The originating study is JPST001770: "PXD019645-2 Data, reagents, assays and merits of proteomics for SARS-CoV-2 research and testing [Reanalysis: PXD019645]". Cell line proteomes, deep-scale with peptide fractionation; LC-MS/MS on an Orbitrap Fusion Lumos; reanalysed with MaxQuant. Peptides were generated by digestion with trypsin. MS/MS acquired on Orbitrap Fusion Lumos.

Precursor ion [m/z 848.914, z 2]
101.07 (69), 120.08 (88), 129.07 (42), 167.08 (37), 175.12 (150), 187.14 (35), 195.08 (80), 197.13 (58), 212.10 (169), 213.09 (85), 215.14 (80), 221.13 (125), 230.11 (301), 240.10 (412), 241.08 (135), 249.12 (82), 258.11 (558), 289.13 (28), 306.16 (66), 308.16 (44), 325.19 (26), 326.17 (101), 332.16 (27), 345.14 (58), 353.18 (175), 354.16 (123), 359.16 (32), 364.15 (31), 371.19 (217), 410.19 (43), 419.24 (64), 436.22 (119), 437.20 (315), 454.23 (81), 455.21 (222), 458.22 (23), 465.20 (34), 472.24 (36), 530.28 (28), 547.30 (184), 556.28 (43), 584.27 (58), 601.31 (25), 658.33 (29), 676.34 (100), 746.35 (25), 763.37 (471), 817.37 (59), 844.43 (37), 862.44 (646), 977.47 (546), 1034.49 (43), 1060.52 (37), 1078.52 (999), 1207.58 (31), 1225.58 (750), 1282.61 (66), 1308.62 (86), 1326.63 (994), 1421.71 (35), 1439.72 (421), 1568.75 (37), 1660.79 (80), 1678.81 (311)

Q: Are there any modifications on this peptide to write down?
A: No modification to report.

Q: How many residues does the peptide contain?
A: Residues: 14.

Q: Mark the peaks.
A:
mz,ion
175.12,y1 +R
306.16,y2 +M
419.24,y3 +L
547.30,y4 +Q
676.34,y5 +E
763.37,y6 +S
862.44,y7 +V
977.47,y8 +D
1078.52,y9 +T
1225.58,y10 +F
1326.63,y11 +T
1439.72,y12 +I
1568.75,y13 +E
258.11,b2 +QE
371.19,b3 +I
472.24,b4 +T
289.13,y2-NH3
746.35,y6-NH3
844.43,y7-H2O
1207.58,y10-H2O
1308.62,y11-H2O
1421.71,y12-H2O
240.10,b2-H2O
241.08,b2-NH3
353.18,b3-H2O
354.16,b3-NH3
454.23,b4-H2O
455.21,b4-NH3
817.37,b7-H2O
101.07,a1
230.11,a2
187.14,internal IT-CO
197.13,internal IT-H2O
215.14,internal IT
221.13,internal TF-CO
249.12,internal TF
345.14,internal SEQ
364.15,internal FTD
458.22,internal SEQL
465.20,internal TFTD
120.08,imm(F)

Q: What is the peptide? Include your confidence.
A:
1) QEITFTDVSEQLMR 0.99